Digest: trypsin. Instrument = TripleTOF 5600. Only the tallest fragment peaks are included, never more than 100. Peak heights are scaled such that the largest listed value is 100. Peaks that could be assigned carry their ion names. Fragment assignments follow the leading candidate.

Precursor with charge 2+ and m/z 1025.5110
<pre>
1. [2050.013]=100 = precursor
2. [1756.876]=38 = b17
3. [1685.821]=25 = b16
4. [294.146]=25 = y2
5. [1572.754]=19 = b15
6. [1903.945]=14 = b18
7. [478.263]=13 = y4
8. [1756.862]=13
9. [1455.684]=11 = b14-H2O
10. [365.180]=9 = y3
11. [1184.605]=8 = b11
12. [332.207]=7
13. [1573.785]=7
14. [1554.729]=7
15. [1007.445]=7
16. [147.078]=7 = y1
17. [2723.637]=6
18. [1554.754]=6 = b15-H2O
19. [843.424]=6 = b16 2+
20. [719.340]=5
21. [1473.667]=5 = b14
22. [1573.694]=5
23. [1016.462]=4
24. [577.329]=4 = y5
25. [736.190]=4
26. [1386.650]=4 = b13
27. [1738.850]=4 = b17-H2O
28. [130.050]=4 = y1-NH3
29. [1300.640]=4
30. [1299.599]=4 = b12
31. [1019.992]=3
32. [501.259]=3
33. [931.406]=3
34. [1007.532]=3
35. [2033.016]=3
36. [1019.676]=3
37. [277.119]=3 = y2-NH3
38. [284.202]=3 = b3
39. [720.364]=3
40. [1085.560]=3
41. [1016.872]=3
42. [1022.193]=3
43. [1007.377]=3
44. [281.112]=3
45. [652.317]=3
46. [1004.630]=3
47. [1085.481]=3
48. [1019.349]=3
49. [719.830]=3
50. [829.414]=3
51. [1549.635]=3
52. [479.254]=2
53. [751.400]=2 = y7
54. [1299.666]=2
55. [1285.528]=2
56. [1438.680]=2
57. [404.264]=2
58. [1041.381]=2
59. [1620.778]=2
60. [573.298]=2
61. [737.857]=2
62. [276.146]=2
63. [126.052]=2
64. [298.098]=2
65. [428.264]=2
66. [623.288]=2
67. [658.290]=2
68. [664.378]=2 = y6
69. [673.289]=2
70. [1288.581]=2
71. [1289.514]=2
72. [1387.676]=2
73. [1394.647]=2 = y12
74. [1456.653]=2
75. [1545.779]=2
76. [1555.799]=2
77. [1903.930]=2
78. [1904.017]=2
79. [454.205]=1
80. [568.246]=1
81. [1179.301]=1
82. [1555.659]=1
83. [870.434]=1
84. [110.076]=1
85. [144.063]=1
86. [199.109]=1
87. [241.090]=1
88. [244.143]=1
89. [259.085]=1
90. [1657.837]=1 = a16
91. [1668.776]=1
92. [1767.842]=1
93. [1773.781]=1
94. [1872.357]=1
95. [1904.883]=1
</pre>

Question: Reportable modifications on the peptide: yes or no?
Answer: No reportable modification.

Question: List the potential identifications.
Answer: AVLLDGSYHEVDSSVLAFQ
Confidence: almost certain

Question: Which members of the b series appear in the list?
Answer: b3, b11, b12, b13, b14, b15, b16, b17 and b18.

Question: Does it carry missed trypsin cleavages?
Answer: It has none.

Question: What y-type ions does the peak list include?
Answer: y1, y2, y3, y4, y5, y6, y7 and y12.